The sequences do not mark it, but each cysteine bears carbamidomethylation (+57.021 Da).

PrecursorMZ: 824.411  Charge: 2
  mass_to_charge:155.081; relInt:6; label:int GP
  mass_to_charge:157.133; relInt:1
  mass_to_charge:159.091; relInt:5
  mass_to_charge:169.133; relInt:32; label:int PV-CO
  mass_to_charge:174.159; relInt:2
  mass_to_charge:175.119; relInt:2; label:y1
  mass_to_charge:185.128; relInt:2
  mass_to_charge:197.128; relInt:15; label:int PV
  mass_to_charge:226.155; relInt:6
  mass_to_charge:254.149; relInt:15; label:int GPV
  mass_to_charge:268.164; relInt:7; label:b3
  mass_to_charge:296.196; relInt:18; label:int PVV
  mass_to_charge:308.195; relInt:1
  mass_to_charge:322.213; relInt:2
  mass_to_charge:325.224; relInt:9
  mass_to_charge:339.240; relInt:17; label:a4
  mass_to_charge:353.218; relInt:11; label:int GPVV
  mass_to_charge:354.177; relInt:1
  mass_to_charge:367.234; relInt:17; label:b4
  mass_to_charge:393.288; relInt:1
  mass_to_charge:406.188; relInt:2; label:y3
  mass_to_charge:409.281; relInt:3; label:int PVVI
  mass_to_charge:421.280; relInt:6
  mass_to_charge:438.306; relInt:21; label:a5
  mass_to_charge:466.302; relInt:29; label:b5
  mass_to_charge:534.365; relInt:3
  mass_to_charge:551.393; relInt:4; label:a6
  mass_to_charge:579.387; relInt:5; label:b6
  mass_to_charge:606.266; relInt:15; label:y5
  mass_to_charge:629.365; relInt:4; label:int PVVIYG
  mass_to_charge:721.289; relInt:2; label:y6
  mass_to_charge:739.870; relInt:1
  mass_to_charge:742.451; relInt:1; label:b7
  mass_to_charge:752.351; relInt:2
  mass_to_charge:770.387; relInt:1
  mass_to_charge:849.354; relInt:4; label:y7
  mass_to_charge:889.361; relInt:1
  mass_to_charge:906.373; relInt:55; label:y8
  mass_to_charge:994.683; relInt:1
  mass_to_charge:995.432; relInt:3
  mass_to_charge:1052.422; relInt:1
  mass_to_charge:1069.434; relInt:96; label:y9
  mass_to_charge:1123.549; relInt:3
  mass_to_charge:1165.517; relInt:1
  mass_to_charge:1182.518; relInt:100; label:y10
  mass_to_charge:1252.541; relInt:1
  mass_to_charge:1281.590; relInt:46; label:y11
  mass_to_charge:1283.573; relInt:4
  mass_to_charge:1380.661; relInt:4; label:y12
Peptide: LGPVVIYGQDAECAR
ID confidence: 99%
Modified residues: only the fixed ones
Chemical formula: C71H114N20O23S
Monoisotopic mass: 1646.8086 Da
Matched intensity: 90%
Source protein: Large ribosomal subunit protein uL4 (rpl-4, O02056)
Protein positions: 204-218
Order taken from the database: L1-P3, A11-E12, C13-A14

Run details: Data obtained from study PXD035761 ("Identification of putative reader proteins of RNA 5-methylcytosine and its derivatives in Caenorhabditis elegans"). The specimen is from Caenorhabditis elegans. Sample details: material: whole worm lysate, RNA bait pulldown; time: gravid adult; medium: NGM plates with E. coli HB101. Digestion protease: trypsin. The instrument was Q Exactive. Peaks come from MaxQuant's processed lists, in which most multiply charged fragments are given as 1+.